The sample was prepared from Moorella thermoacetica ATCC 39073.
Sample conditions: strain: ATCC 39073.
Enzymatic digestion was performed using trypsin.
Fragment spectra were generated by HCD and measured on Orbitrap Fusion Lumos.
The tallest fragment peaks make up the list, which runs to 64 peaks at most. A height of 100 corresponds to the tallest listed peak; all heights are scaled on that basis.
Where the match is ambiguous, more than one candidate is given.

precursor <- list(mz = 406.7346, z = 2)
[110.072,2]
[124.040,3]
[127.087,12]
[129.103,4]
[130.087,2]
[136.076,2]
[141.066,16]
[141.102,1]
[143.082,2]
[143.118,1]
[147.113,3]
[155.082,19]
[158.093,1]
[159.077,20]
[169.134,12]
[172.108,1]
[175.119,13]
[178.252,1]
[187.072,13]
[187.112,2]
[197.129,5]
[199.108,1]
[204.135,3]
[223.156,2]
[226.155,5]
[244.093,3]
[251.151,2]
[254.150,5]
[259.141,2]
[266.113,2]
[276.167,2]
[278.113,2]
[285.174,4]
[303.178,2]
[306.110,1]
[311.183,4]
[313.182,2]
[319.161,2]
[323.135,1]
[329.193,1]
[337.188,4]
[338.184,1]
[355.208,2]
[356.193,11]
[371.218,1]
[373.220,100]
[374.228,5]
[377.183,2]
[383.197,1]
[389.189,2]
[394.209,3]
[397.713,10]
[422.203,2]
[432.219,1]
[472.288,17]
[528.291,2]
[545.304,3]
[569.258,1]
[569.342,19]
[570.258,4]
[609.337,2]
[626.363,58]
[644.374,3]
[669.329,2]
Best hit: APVIEQR (high)
Mods: none; Error: -0.7 ppm; Explained intensity: 19%; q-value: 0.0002; Measured neutral mass: 811.455 Da
Ions assigned:
141.10	a2
158.09	y1-NH3
175.12	y1
303.18	y2
371.22	y6(2+)
432.22	y3
545.30	y4
626.36	y5-H2O
644.37	y5
Looks chimeric with: GEGPVPTR (2+), giving b2 187.07, b3 244.09, y2 276.17, y3 373.22, y4 472.29, y5 569.34